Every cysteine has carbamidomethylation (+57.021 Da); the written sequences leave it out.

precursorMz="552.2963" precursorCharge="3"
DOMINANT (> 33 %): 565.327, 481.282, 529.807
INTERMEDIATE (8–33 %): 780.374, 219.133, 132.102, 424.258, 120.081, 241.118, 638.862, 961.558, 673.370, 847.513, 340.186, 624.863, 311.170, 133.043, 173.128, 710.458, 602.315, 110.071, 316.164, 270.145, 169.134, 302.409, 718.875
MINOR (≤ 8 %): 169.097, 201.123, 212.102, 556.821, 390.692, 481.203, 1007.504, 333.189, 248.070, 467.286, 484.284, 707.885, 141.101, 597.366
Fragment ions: 132.102 y1, 219.133 y2, 484.284 b4, 597.366 b5, 710.458 b6, 847.513 b7, 424.258 b7++, 961.558 b8, 481.282 b8++, 529.807 b9++, 565.327 b10++, 638.862 b11++, 718.875 b12++, 201.123 y2-H2O, 120.081 b2-NH3++, 141.101 internal PA-CO, 169.097 internal PA, 212.102 internal NP, 248.070 internal CS, 316.164 internal PAF, 110.071 imm(H), 133.043 imm(C(cam))
Potential peptides:
1. VRVELLHNPAFCSL [very strong]
Modified residues: only the fixed ones
Molecular formula: C74H119N21O20S
Precursor mass error: +0.6 ppm
Share of listed intensity explained: 71%
Bonds covered: 10 of 13
From protein: Complement C3 (C3, P01024)
Residues: 862-875
Specificity: one end was not made by the enzyme

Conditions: The biological source of the sample is Homo sapiens. The sample: material: synovial fluid; clinical group: knee osteoarthritis. The digest was prepared with trypsin. MS2 spectra: HCD, acquired on Q Exactive HF-X.